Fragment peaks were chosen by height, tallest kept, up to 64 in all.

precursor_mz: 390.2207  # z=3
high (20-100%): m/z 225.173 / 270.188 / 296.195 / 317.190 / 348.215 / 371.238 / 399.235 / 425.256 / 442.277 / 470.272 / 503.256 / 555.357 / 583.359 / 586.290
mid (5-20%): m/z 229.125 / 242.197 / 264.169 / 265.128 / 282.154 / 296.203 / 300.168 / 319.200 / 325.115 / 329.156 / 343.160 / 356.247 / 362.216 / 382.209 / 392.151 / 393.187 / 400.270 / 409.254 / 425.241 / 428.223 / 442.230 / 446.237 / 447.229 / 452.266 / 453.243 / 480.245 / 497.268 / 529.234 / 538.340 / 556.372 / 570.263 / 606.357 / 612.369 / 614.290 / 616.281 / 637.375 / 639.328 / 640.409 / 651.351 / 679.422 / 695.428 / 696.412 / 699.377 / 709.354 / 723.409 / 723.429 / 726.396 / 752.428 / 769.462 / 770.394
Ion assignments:
317.190  y3 +AAR
446.237  y4 +E
503.256  y5 +G
586.290  y6 +T(-h2o)
699.377  y7 +L
270.188  b2 +RI
399.235  b3 +E
470.272  b4 +A
583.359  b5 +L
723.409  b7 +T(-h2o)G
362.216  b7(2+)
229.125  y2-NH3
300.168  y3-NH3
428.223  y4-H2O
382.209  b3-NH3
452.266  b4-H2O
453.243  b4-NH3
242.197  a2
371.238  a3
442.277  a4
555.357  a5
Putative peptide: RIEALT(-h2o)GEAAR
ID confidence: fairly high
Next best: n/a
Modifications: dehydration on T6
Formula: C49H85N17O16
Precursor mass error: +3.6 ppm
Bond coverage: 7 of 10
Protein: Alanine--tRNA ligase (alaS, Q9A5C1)
Residues: 701-711
Species: Caulobacter vibrioides
Residues whose order the peaks leave open: R1-I2, A9-R11

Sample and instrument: The biological source of the sample is Caulobacter vibrioides NA1000. Sample details: strain: NA1000; medium: PYE. The protein sample was treated with trypsin for digestion. Instrument = timsTOF Pro.